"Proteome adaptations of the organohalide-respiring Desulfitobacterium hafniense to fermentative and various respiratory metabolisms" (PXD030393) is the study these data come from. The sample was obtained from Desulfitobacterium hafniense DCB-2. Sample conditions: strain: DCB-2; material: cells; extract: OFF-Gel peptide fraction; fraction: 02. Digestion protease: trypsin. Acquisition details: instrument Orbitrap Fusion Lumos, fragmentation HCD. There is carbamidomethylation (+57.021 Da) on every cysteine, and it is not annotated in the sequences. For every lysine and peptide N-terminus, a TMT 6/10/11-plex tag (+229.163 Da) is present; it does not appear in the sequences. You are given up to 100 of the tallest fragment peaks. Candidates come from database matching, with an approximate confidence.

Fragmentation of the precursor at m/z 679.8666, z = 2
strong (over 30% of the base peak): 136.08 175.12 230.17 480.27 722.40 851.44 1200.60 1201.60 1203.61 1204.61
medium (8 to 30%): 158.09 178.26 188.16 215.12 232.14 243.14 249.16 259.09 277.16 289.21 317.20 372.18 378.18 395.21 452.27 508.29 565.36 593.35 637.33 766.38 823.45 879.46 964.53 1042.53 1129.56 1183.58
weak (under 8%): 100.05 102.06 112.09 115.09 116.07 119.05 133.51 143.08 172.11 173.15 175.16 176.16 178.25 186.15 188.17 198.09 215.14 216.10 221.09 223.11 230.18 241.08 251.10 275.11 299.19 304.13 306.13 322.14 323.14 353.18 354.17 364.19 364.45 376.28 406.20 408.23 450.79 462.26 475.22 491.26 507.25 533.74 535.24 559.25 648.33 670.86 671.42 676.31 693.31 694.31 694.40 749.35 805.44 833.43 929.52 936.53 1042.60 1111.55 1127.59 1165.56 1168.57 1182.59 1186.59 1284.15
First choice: SYIEEIYGR, very high
PTMs: only the fixed ones | Elemental formula: C59[13C]4H96N13[15N]O19 | Mass error: +7.8 ppm | Bonds covered: 8 of 8
Assigned peaks: y1 +R = 175.12; y2 +G = 232.14; y3 +Y = 395.21; y4 +I = 508.29; y5 +E = 637.33; y6 +E = 766.38; y7 +I = 879.46; y8 +Y = 1042.53; b1 +S = 317.20; b2 +Y = 480.27; b3 +I = 593.35; b4 +E = 722.40; b5 +E = 851.44; b6 +I = 964.53; b7 +Y = 1127.59; y1-17 = 158.09; y2-17 = 215.12; y3-17 = 378.18; y4-17 = 491.26; y6-17 = 749.35; b2-18 = 462.26; b5-18 = 833.43; a1 = 289.21; a2 = 452.27; a3 = 565.36; a4 = 694.40; a5 = 823.45; a6 = 936.53; precursor-18^2+ = 670.86; int. IE-28 = 215.14; int. YG = 221.09; int. EE-18 = 241.08; int. IE = 243.14; int. YI-28 = 249.16; int. EE = 259.09; int. YI = 277.16; int. IEE-18 = 354.17; int. IEE = 372.18; int. YIE = 406.20; int. YIEE = 535.24; immonium E = 102.06; immonium R-17 = 112.09; immonium Y = 136.08; cleaved tag = 230.17